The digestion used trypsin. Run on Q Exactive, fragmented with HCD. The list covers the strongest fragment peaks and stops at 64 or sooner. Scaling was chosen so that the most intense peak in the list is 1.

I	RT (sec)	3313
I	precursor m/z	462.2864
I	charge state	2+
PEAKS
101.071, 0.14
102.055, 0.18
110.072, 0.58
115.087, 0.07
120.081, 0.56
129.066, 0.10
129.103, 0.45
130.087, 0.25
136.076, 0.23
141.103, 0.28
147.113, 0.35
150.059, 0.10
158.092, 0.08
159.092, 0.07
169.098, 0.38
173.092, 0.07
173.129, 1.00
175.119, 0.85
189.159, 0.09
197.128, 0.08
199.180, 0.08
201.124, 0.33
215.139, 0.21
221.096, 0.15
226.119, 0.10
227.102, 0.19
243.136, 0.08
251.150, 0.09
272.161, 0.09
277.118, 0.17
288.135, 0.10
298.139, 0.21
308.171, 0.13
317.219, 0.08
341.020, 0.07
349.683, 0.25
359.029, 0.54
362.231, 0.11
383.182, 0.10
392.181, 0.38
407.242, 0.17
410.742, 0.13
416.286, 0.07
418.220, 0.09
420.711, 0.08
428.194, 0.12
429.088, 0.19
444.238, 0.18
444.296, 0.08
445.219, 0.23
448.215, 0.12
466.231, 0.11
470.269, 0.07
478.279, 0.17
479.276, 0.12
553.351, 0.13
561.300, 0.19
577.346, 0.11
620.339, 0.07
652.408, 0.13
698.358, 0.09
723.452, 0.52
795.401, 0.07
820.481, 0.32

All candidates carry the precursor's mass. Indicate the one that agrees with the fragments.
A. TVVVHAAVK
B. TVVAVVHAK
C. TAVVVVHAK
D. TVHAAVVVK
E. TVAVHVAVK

Answer: E
Looking at matched b and y ions, we get 5 for A, 5 for B, 5 for C, 4 for D and 9 for E.

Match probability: 99%
Marked peaks:
110.072,immonium H
129.103,y1-H2O+
130.087,y1-NH3+
147.113,y1+
173.129,a2+
201.124,b2+
272.161,b3+
308.171,internal AVH
317.219,y3+
362.231,y7++
407.242,internal VAVH
416.286,y4+
553.351,y5+
652.408,y6+
723.452,y7+